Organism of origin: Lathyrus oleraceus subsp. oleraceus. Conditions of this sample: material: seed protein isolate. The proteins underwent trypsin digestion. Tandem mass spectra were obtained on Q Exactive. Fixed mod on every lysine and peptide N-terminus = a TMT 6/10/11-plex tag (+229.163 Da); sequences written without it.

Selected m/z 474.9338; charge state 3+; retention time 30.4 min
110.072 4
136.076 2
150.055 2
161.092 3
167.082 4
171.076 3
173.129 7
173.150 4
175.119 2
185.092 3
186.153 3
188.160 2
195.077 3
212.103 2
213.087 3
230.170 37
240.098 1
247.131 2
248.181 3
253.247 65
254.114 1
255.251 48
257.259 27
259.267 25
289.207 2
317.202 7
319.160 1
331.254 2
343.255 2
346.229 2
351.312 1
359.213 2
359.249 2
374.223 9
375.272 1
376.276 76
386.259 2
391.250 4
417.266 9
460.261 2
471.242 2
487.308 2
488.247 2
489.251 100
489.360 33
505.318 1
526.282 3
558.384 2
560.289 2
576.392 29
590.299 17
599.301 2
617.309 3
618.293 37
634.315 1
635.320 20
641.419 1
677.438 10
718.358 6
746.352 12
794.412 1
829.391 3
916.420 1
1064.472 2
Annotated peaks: {"376.276": "y1", "489.360": "y2", "576.392": "y3", "677.438": "y4", "317.202": "b1", "374.223": "b2", "489.251": "b3", "618.293": "b4", "746.352": "b5", "359.249": "y1-NH3", "558.384": "y3-H2O", "471.242": "b3-H2O", "829.391": "b6-H2O", "916.420": "b7-H2O", "289.207": "a1", "346.229": "a2", "590.299": "a4", "718.358": "a5", "230.170": "intact tag"}
Proposed peptides:
* SGDEQTSLK [firm]
PTMs: only the fixed ones; Share of listed intensity explained: 58%; Bonds covered: 8 of 8; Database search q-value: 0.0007; From protein: Histidine kinase/HSP90-like ATPase domain-containing protein (KIW84_054678, A0A9D5AIS4); Protein positions: 441-449; Precursor neutral mass: 1421.780 Da; Residues the ladder does not order: none